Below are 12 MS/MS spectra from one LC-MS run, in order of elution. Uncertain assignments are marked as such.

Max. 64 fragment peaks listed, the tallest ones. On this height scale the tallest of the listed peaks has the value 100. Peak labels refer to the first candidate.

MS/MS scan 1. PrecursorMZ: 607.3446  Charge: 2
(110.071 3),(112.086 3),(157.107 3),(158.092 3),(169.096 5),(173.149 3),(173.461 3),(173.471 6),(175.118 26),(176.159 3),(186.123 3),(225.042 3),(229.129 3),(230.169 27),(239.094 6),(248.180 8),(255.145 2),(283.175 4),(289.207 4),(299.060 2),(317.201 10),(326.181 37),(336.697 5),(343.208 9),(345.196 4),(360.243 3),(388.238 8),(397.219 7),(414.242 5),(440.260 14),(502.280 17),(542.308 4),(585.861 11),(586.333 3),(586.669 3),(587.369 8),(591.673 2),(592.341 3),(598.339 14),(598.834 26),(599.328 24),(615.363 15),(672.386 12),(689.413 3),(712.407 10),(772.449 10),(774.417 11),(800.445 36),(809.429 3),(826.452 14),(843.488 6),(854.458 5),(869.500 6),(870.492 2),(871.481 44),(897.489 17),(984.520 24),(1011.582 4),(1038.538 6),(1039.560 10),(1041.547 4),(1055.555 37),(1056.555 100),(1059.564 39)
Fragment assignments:
112.086,immonium R-NH3
157.107,y1-H2O
158.092,y1-NH3
169.096,int. AP
175.118,y1
229.129,y2-NH3
230.169,tag ion
289.207,a1
317.201,b1
326.181,y3-NH3
343.208,y3
360.243,a2
388.238,b2
397.219,y4-NH3
414.242,y4
502.280,b3
542.308,y5
587.369,a4
598.339,precursor-H2O++
598.834,precursor-NH3++
599.328,y6
615.363,b4
672.386,b5
712.407,y7
772.449,a6
800.445,b6
809.429,y8-NH3
826.452,y8
843.488,a7
854.458,b7-NH3
871.481,b7
897.489,y9
1011.582,a9
1039.560,b9
Candidate sequences:
#1 (tmt)-SANLGQAPAR - 0.99
Chemical formula: C48[13C]4H89N16[15N]O16; Calculated mass: 1212.6778 Da; Error: -2.6 ppm; Bonds covered: 8 of 9; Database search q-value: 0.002; Protein match: acetyl-CoA C-acetyltransferase (CTHT_0054890, G0SBV1)

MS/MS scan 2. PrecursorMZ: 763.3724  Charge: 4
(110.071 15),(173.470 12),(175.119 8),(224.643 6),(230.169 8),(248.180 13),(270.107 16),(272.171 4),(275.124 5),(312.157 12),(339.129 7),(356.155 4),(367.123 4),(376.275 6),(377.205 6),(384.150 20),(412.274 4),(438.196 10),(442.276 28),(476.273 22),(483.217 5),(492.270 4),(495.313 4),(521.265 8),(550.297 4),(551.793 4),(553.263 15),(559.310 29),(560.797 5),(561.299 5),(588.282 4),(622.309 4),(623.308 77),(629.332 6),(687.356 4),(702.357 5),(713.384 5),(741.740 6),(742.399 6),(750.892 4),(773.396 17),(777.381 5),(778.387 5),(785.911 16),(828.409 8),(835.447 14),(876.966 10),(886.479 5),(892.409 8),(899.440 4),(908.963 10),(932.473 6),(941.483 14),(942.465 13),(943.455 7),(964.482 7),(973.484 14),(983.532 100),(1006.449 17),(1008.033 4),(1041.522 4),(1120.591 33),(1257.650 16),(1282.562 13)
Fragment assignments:
110.071,immonium H
175.119,y1
230.169,tag ion
270.107,int. PGD
275.124,int. HH
384.150,int. PGDN
442.276,y4
483.217,int. PGDNV
492.270,b2
551.793,y10-H2O++
560.797,y10++
561.299,y10++ 13C
623.308,b3
629.332,y11++
702.357,y6
773.396,y7
777.381,b5
785.911,y14++
835.447,y15++
876.966,y16-CH4SO++
886.479,y8
892.409,b6
908.963,y16++
941.483,y17-CH4SO++
964.482,y17-H2O++
973.484,y17++
983.532,y9
1006.449,b7
1120.591,y10
1257.650,y11
Candidate sequences:
#1 (tmt)-M(diox)VMPGDNVEM(ox)VAEIHHPIAMEPGLR - 0.80
#2 (tmt)-MVM(diox)PGDNVEM(ox)VAEIHHPIAMEPGLR - 0.10
Too few site-determining ions to place the modification firmly.
Protein match: Elongation factor Tu (CTHT_0065730, G0SGB5)

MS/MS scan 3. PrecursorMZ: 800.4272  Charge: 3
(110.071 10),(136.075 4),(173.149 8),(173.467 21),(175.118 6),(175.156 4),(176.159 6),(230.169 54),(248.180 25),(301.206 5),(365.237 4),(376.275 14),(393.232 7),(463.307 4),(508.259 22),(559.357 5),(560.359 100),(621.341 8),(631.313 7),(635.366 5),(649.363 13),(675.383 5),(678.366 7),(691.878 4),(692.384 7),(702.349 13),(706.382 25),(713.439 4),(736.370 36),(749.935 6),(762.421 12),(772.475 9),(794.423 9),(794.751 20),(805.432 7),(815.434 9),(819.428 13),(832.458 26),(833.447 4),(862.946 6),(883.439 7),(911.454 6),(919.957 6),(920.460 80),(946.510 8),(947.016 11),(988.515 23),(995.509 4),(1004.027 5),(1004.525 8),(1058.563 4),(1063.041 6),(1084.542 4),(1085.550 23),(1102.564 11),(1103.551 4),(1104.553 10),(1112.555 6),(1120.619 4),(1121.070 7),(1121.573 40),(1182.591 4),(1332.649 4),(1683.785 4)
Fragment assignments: none
Candidate sequences: not identified

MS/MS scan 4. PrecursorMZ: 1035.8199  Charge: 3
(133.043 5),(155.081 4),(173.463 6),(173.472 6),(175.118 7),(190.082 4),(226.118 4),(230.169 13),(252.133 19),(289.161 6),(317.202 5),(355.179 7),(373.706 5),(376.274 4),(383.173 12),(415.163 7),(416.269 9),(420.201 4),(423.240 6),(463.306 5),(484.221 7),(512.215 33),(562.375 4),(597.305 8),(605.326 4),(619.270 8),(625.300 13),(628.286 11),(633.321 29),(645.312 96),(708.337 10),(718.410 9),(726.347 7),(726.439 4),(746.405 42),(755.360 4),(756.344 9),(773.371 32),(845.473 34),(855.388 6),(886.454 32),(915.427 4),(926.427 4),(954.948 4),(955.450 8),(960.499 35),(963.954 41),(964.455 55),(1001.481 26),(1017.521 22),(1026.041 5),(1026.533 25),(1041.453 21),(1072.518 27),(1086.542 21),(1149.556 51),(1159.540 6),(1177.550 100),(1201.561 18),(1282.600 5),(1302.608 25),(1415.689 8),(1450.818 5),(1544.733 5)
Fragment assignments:
133.043,immonium C(cam)
155.081,int. PG
175.118,y1
226.118,int. QP
230.169,tag ion
252.133,int. PPG
289.161,y2
317.202,b1
383.173,int. PPGM
415.163,int. PGME
416.269,b2
420.201,y3
512.215,int. PPGME
605.326,a4
625.300,int. PPGMEL
628.286,y5-NH3
633.321,b4
645.312,y5
718.410,a5
746.405,b5
756.344,y6-NH3
773.371,y6
845.473,b6
886.454,y7
915.427,y16++
954.948,y17-H2O++
955.450,y17-H2O++ 13C
960.499,b7
963.954,y17++
964.455,y17++ 13C
1001.481,y8
1017.521,b8
1072.518,y9
1149.556,a9
1159.540,b9-H2O
1177.550,b9
1201.561,y10
1302.608,y11
1415.689,y12
1544.733,y13
Candidate sequences:
#1 (tmt)-SVGC(cam)IVDGC(cam)PPGMELTEADIQPQMNR via the M+2 peak - 0.99
Chemical formula: C125[13C]4H212N35[15N]O44S4; Calculated mass: 3102.4446 Da; Bonds covered: 21 of 25; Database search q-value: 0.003; Protein match: Chorismate synthase (CTHT_0015480, G0S202)

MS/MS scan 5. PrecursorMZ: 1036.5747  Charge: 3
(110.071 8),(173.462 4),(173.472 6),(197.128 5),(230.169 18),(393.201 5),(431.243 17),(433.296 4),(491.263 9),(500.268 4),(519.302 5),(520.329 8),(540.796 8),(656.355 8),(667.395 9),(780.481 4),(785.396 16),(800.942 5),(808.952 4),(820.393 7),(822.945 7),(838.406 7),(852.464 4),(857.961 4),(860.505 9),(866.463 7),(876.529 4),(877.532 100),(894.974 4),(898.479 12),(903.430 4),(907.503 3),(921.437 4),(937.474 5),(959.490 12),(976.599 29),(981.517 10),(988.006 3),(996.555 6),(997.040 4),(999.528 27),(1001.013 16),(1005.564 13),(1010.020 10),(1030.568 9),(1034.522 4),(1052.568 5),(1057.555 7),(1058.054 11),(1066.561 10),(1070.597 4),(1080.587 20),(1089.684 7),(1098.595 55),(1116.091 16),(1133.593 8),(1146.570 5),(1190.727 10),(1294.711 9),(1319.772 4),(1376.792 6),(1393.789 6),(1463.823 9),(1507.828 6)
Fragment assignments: none
Candidate sequences: unassigned

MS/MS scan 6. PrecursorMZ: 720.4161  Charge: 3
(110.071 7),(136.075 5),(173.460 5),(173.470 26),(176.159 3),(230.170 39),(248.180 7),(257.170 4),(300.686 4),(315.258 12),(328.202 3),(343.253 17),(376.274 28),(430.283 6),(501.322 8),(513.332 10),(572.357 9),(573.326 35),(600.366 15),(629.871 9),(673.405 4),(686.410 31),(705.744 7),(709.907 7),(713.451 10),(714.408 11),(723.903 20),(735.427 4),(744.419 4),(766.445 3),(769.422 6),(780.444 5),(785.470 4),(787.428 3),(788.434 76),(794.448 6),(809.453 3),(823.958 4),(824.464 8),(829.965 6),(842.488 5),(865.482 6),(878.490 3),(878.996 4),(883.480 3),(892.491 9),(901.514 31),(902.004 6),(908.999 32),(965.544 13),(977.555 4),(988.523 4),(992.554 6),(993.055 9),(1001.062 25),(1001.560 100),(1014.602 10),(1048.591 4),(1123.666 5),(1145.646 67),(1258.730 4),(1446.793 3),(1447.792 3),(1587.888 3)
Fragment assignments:
110.071,immonium H
230.170,tag ion
257.170,y2++
300.686,y3++
315.258,a1
343.253,b1
376.274,y1
430.283,b2
501.322,b3
513.332,y2
572.357,b4
573.326,y8++
600.366,y3
629.871,y9++
673.405,b5
686.410,y10++
713.451,y4
714.408,precursor-H2O+++
788.434,b6
794.448,y12++
829.965,y13++
865.482,y14++
883.480,b15-H2O++
892.491,b15++
901.514,b7
908.999,y15++
977.555,y6
1014.602,b8
1048.591,y7
1145.646,y8
1258.730,y9
1446.793,b12
1447.792,b12 13C
1587.888,y12
Candidate sequences:
#1 (tmt)-ISAATDIIPALEISHK(tmt) with a sodium ion in place of a proton (+21.982 Da) (unlocalised) - 0.90
Protein match: Mitochondrial heat shock protein 60-like protein (CTHT_0006080, G0RYB3)

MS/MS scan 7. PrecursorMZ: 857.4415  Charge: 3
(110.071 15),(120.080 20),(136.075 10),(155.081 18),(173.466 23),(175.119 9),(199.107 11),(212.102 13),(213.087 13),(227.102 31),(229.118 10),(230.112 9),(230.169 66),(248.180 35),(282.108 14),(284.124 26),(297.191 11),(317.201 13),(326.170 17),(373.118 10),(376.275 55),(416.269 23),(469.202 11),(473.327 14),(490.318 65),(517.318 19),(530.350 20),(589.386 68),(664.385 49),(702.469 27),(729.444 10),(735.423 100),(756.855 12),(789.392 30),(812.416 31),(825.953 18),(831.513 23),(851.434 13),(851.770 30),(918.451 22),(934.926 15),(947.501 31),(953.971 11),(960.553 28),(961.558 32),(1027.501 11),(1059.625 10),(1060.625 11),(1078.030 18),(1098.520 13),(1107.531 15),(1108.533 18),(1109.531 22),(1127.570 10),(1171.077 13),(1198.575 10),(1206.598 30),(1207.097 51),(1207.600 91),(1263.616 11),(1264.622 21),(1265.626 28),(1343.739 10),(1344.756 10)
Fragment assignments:
120.080,immonium F
155.081,int. GP
213.087,int. PD
229.118,int. VE
230.169,tag ion
284.124,int. APD
317.201,b1
373.118,int. PDC(cam)
376.275,y1
416.269,b2
490.318,y2
517.318,b3
589.386,y3
664.385,b4
702.469,y4
735.423,b5
812.416,y12++
831.513,y5
851.434,precursor-H2O+++
851.770,precursor-NH3+++
918.451,y14++
947.501,b7
953.971,y15++
960.553,y6
961.558,y6 13C
1027.501,y16++
1059.625,y7
1060.625,y7 13C
1078.030,y17++
1107.531,b8
1108.533,b8 13C
1109.531,b8 13C2
1127.570,y18++
1206.598,b9
1263.616,b10
Candidate sequences:
#1 (tmt)-SVTFAPDC(cam)VGPEVEEIVNK(tmt), carrying a sodium ion in place of a proton (+21.982 Da) at an undetermined site - 0.90
Protein match: Phosphoglycerate kinase (CTHT_0037370, G0S7X8)

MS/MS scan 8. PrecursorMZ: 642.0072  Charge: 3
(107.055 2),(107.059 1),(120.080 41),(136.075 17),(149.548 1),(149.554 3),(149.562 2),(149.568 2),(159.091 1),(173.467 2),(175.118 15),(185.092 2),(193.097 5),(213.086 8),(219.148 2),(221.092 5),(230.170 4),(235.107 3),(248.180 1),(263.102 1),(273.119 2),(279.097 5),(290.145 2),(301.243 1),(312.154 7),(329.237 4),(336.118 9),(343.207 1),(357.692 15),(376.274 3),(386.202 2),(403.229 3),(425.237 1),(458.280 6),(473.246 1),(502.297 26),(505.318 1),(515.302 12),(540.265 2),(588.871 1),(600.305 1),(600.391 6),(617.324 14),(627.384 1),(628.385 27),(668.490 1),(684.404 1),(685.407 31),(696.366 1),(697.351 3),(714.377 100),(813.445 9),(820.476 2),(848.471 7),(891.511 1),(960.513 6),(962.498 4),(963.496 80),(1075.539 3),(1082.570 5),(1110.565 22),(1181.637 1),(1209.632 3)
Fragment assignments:
120.080,immonium F
136.075,immonium Y
175.118,y1
185.092,int. PD-CO
193.097,int. GY-CO
213.086,int. PD
221.092,int. GY
230.170,tag ion
235.107,int. DF-CO
263.102,int. DF
273.119,y2-NH3
279.097,int. YD
290.145,y2
301.243,a1
312.154,int. VPD
329.237,b1
336.118,int. GYD
357.692,y6++
386.202,y3-NH3
403.229,y3
425.237,int. PDVL
458.280,b2
502.297,y4
515.302,b3
540.265,int. PDVLD
600.391,a4
617.324,y5
628.385,b4
685.407,b5
696.366,y6-H2O
697.351,y6-NH3
714.377,y6
813.445,y7
820.476,a6
848.471,b6
960.513,y8
963.496,b7
1075.539,y9
1082.570,a8
1110.565,b8
1181.637,a9
1209.632,b9
Candidate sequences:
#1 (tmt)-VEGIGYDFVPDVLDR via the M+1 peak - 0.99
Chemical formula: C85[13C]4H136N19[15N]O27; Calculated mass: 1921.9988 Da; Bonds covered: 14 of 14; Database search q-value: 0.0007; Protein match: Cystathionine beta-synthase (CTHT_0022050, G0S402)

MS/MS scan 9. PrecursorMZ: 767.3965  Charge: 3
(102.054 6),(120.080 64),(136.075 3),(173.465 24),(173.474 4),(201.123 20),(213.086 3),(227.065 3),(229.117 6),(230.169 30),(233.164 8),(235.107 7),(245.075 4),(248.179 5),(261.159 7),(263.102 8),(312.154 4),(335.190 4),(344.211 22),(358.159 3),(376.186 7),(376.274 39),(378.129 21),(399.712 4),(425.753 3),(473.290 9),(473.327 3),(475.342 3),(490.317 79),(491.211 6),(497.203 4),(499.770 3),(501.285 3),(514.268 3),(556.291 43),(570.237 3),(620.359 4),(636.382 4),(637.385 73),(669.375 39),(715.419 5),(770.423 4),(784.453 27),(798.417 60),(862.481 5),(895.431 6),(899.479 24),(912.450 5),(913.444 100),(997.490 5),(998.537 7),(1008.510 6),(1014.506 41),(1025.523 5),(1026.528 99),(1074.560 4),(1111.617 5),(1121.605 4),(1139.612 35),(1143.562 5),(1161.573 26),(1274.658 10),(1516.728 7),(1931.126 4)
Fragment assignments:
102.054,immonium E
120.080,immonium F
201.123,int. DL-CO
213.086,int. PD
227.065,int. EN(deam)-H2O
229.117,int. DL
230.169,tag ion
233.164,int. LF-CO
235.107,int. FD-CO
245.075,int. EN(deam)
261.159,int. LF
263.102,int. FD
344.211,b1
358.159,int. DLE
376.186,int. LFD
376.274,y1
378.129,int. FDD
473.290,y2-NH3
490.317,y2
491.211,int. LFDD
556.291,b3
570.237,int. PDLEN(deam)
620.359,y3-NH3
637.385,y3
669.375,b4
770.423,a5
784.453,y4
798.417,b5
895.431,b6-H2O
899.479,y5
913.444,b6
998.537,a7
1008.510,b7-H2O
1014.506,y6
1026.528,b7
1111.617,a8
1121.605,b8-H2O
1139.612,b8
1143.562,y7-H2O
1161.573,y7
1274.658,y8
1516.728,b11
Candidate sequences:
#1 (tmt)-NPDLEN(deam)LLFDDFFNK(tmt) - 0.99
Chemical formula: C101[13C]8H160N20[15N]2O32; Calculated mass: 2299.1778 Da; Error: -4.4 ppm; Bonds covered: 13 of 14; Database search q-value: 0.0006; Protein match: 6-phosphogluconate dehydrogenase, decarboxylating (CTHT_0060270, G0SEZ8)

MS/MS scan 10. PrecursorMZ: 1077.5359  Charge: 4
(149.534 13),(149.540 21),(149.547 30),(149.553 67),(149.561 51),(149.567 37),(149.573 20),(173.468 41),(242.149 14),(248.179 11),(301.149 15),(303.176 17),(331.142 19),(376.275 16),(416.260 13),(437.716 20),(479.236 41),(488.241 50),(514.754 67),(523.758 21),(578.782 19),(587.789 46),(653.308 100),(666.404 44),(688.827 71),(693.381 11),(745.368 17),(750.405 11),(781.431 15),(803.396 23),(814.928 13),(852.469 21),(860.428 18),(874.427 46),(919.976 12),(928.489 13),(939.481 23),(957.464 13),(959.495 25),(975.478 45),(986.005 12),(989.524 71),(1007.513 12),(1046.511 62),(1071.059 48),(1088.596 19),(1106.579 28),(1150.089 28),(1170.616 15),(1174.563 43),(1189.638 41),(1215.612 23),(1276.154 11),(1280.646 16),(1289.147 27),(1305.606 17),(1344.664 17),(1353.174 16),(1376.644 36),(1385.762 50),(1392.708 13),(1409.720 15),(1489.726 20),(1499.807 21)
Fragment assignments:
242.149,int. LQ
301.149,int. TAQ
303.176,y3
331.142,int. AQM
416.260,y4
666.404,y6
693.381,y13++
750.405,y14++
781.431,y7
803.396,b5
814.928,y15++
852.469,y8
874.427,b6
919.976,y17-NH3++
928.489,y17++
957.464,b7-H2O
975.478,b7
986.005,y18++
989.524,y9
1046.511,b8
1071.059,y20++
1088.596,y10
1106.579,y21++
1150.089,y22++
1174.563,b9
1189.638,y11
1215.612,y23++
1289.147,y24++
1305.606,b10
1344.664,y25-NH3++
1353.174,y25++
1376.644,b11
1385.762,y13
1409.720,y26++
1489.726,b12
1499.807,y14
Candidate sequences:
#1 (tmt)-VAC(cam)QDATAQMAILQFMSAGLDQVQ(deam)NPVTVHADHLIAGR - 0.70
#2 (tmt)-VAC(cam)QDATAQMAILQFMSAGLDQVQN(deam)PVTVHADHLIAGR - 0.10
#3 (tmt)-VAC(cam)QDATAQMAILQFMSAGLDQ(deam)VQNPVTVHADHLIAGR - 0.05
Too few site-determining ions to place the modification firmly.
Protein match: Aconitate hydratase, mitochondrial (CTHT_0048840, G0SB45)

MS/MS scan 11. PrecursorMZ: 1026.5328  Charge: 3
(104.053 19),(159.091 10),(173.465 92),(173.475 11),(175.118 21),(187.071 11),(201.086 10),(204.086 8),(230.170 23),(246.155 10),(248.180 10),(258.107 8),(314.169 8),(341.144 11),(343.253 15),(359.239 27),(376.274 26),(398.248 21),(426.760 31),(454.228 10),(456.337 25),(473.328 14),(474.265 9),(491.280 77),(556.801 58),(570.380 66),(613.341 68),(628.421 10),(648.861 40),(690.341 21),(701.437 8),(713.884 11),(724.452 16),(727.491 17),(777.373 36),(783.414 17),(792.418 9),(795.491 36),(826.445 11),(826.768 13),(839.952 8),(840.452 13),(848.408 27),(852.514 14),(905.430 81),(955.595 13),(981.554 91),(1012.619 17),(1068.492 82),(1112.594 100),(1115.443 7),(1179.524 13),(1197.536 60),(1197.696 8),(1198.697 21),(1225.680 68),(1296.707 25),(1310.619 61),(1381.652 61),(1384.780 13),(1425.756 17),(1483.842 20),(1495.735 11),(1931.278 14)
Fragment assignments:
104.053,immonium M
175.118,y1
187.071,int. GE
201.086,int. AE
230.170,tag ion
246.155,y2
258.107,int. AGE
314.169,int. IAE
343.253,b1
359.239,y3
456.337,b2
474.265,y4
690.341,y6
724.452,b5
777.373,y7
795.491,b6
848.408,y8
852.514,b7
905.430,y9
981.554,b8
1068.492,y10
1112.594,b9
1179.524,y11-H2O
1197.536,y11
1225.680,b10
1296.707,b11
1310.619,y12
1381.652,y13
1425.756,b12
Candidate sequences:
#1 (tmt)-IIGPNAGEMIAEGTLALEYGASSEDIAR - 0.90
Chemical formula: C130[13C]4H218N33[15N]O46S; Calculated mass: 3076.5590 Da; Error: +5.7 ppm; Bonds covered: 22 of 27; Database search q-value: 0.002; Protein match: Dihydrolipoamide dehydrogenase (CTHT_0048590, G0SB20)

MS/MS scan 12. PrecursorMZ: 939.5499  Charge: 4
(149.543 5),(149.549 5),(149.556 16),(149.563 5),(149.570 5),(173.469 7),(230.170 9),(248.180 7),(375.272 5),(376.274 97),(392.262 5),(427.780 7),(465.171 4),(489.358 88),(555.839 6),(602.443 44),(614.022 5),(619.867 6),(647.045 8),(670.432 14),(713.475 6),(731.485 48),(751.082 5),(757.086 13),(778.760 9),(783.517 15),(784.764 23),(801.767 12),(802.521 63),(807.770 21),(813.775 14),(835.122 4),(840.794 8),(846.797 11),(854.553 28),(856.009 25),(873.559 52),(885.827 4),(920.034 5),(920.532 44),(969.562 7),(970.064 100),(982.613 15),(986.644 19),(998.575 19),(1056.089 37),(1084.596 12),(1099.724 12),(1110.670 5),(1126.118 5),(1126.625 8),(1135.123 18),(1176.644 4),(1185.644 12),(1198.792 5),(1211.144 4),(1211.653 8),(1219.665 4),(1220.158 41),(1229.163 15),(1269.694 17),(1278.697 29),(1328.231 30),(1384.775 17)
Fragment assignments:
230.170,tag ion
376.274,y1
489.358,y2
602.443,y3
670.432,b4
713.475,y4-H2O
731.485,y4
783.517,b5
802.521,y5
854.553,b6
856.009,b11++
873.559,y6
920.532,b12++
970.064,b13++
982.613,b7
986.644,y7
998.575,b14++
1056.089,b15++
1084.596,b16++
1099.724,y8
1110.670,b8
1126.118,b17-H2O++
1126.625,b17-H2O++ 13C
1135.123,b17++
1176.644,b18-H2O++
1185.644,b18++
1198.792,y9
1220.158,b19-H2O++
1229.163,b19++
1269.694,b20-H2O++
1278.697,b20++
1328.231,b21++
1384.775,b22++
Candidate sequences:
#1 (tmt)-ILVDLAQQQDK(tmt)EVGDGTTSVVLIAAELLK(tmt) via the M+1 peak - 0.99
Chemical formula: C159[13C]12H292N37[15N]3O52; Calculated mass: 3753.1748 Da; Bonds covered: 23 of 28; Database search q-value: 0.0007; Protein match: T-complex protein 1 subunit alpha (CTHT_0036130, G0S7A2)

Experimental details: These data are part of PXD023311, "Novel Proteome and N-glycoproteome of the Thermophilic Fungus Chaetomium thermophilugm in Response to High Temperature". The sample was sourced from Thermochaetoides thermophila. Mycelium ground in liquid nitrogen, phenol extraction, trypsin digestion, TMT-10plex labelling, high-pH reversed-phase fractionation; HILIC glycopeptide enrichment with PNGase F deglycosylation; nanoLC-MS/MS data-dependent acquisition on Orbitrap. Sample details: strain: CGMCC 3.17990; material: mycelium; medium: CCM medium; time: 3 days growth; temperature: 30, 50 and 55 °C mixed in one TMT set; fraction: 12. Protease used: trypsin. Setup: Q Exactive Plus, HCD.